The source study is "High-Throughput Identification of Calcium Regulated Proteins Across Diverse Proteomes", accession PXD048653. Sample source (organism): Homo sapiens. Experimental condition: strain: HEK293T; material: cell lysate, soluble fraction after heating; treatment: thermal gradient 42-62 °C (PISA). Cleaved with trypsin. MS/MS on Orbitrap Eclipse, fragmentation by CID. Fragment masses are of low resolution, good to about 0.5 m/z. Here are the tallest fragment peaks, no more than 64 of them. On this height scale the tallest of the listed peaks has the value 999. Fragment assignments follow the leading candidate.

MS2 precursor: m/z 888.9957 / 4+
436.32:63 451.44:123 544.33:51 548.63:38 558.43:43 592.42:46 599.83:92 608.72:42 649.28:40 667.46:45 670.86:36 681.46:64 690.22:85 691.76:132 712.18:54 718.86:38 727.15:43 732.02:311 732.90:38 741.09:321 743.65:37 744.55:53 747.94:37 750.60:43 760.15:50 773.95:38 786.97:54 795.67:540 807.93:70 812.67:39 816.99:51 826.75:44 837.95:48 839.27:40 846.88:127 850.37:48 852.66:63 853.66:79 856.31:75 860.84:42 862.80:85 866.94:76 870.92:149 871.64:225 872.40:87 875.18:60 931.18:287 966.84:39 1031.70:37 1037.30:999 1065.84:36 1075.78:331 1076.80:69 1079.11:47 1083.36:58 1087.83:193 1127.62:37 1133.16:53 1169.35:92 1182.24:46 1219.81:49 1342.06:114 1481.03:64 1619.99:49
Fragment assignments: [(451.44, "y1 +K(tmtpro)"), (712.18, "y7^2+"), (1037.30, "y15^2+"), (1087.83, "y16^2+ +T"), (1169.35, "y17^2+ +Y"), (1219.81, "y18^2+ +T"), (862.80, "y19^3+ +F"), (1342.06, "y20^2+ +P"), (743.65, "b4"), (871.64, "b5 +Q"), (558.43, "b7^2+ +PF"), (1481.03, "b10 +TYT"), (741.09, "b10^2+"), (846.88, "b12^2+ +PD"), (966.84, "b15^2+ +PAA"), (853.66, "b5-H2O"), (732.02, "b10-H2O^2+"), (931.18, "b14^2+ or y13^2+")]
Ranking:
* (tmtpro)-SHDVQPFTYTPDPAAAGALNVNVK(tmtpro)K(tmtpro) (confidence 99%)
Modifications: a TMTpro tag on the N-terminus, a TMTpro tag on K24 and a TMTpro tag on K25 | Chemical formula: C142[13C]21H257N35[15N]6O46 | Monoisotopic mass: 3551.9558 Da | Mass error: -0.6 ppm | Bond coverage: 11 of 24 | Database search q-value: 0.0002 | From protein: Nuclear factor of activated T-cells 5 (NFAT5, O94916) | Protein's organism: Homo sapiens | Observed mass: 3551.954 Da | Order not fixed by the main ion series: S1-V4, P11-D12, P13-A15, A16-A18, L19-K24